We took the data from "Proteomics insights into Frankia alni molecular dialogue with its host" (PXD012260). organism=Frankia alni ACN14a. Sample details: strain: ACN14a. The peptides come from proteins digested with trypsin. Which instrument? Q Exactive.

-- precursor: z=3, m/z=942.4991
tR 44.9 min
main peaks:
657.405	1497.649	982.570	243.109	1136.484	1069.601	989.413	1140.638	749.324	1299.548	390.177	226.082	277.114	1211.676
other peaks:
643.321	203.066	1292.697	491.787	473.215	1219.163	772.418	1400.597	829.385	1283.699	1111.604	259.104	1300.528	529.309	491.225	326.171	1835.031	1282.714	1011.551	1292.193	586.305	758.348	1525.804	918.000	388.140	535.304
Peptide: NQFTLSDGKPLVNEAAASPLDPSAVRK
Match probability: 0.99
Next best: none found
PTMs: none | Matched intensity: 54% | Species: Frankia alni | Order not shown by the fragments: N1-Q2, L5-K9, P10-V12, N13-E14, P19-D21, P22-K27
Labelled peaks: 226.082 is b2-17, 243.109 is b2, 326.171 is internal PLD, 390.177 is b3, 473.215 is b4-18, 491.225 is b4, 491.787 is y9^2, 535.304 is y10^2, 657.405 is y6, 918.000 is y18^2, 982.570 is y9, 1069.601 is y10, 1140.638 is y11, 1211.676 is y12, 1282.714 is y13, 1292.193 is y25^2, 1292.697 is y25^2 M+1, 1525.804 is y15
Probably co-isolated: SDGQPTYFC[Carbamidomethyl]ADAAYYR/2 at m/z 942.90, with 203.066 is b2, 643.321 is y5, 758.348 is y6, 829.385 is y7, 989.413 is y8, 1136.484 is y9, 1299.548 is y10, 1400.597 is y11, 1497.649 is y12